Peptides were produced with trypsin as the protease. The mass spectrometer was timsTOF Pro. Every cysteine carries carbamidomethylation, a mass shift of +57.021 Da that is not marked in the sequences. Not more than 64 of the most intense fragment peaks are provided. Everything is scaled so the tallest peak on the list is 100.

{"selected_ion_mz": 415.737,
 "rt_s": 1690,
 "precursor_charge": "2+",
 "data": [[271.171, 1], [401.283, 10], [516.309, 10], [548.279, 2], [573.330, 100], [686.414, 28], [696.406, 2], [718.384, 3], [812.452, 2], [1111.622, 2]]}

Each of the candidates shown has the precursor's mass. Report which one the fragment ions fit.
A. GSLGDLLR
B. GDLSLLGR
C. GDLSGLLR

A. Looking at matched b and y ions, we get 4 for A, 0 for B and 1 for C.

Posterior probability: 99%
Assigned peaks: y5 573.330, y6 686.414, y4 516.309, y3 401.283